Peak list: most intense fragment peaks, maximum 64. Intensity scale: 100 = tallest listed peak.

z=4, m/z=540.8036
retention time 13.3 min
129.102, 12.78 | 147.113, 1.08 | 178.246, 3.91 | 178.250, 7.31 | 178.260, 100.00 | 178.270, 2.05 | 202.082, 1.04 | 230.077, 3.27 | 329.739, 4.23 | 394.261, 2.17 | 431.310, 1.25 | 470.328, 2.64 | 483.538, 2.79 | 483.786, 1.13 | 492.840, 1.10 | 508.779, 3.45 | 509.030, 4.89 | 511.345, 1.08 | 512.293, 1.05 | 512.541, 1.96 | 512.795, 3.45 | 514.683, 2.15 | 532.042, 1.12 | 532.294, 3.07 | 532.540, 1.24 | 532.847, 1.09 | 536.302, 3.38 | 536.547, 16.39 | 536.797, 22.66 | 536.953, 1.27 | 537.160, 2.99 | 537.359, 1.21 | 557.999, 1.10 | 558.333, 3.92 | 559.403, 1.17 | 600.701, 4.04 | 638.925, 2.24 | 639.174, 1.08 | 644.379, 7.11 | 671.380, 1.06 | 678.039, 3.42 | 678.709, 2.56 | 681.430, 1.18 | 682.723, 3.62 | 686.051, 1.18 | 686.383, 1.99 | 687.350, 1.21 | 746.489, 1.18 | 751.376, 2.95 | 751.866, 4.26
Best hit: NDMKVRKSSTPEEVKKRK
Assignment confidence: confident, 99%
PTMs: none
Calculated mass: 2159.1845 Da
Explained intensity: 38%
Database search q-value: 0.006
Peak assignments:
m/z 129.102: y1-H2O
m/z 147.113: y1
m/z 202.082: a2
m/z 230.077: b2
m/z 329.739: y5^2+
m/z 394.261: y6^2+
m/z 431.310: y3
m/z 483.538: y16^4+
m/z 483.786: y16^4+ M+1
m/z 512.293: y17^4+
m/z 512.541: y17^4+ M+1
m/z 512.795: y17^4+ M+2
m/z 536.302: p-H2O^4+
m/z 536.547: p-NH3^4+
m/z 536.797: p-NH3^4+ M+1
m/z 557.999: y14^3+
m/z 559.403: y4
m/z 600.701: y15^3+
m/z 644.379: y16^3+
m/z 682.723: y17^3+
m/z 687.350: b12^2+
m/z 751.866: b13^2+

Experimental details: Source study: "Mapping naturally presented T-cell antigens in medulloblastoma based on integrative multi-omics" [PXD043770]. The biological material was derived from Homo sapiens. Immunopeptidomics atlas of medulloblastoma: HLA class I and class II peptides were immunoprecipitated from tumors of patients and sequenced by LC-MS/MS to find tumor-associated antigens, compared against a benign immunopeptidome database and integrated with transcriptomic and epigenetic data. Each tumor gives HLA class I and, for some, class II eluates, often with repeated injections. Recorded for this sample: material: brain tumor tissue; clinical group: medulloblastoma; extract: HLA class II immunoprecipitation (Tü39 and L243). The peptides under study were measured in the absence of a protease digestion step. The instrument in this experiment was Orbitrap Fusion Lumos; ions were fragmented by HCD.